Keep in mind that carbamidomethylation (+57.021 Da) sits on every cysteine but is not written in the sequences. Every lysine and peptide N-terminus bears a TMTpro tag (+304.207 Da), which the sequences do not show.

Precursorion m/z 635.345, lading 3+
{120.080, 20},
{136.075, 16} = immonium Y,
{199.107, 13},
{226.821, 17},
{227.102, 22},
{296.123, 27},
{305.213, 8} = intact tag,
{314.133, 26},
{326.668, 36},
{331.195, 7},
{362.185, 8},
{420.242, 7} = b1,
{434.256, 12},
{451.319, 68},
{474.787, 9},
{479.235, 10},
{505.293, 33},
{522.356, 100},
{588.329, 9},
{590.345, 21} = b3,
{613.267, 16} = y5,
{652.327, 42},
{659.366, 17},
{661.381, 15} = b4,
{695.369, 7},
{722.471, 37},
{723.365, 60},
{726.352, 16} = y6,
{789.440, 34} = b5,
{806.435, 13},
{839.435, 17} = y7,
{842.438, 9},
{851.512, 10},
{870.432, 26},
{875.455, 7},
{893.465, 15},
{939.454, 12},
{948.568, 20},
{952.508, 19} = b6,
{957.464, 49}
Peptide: DIGAQYIIIGHS[+27.9949]ER
Conf.: 0.85
Other contenders: -
Calculated monoisotopic mass: 1903.0124 Da
Share of listed intensity explained: 19%
Bonds covered: 8 of 13
Neutral mass: 1903.013 Da
Residues the ladder does not order: I2-G3, G10-R14

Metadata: The enzyme used for digestion was trypsin. The instrument used was Orbitrap Fusion Lumos.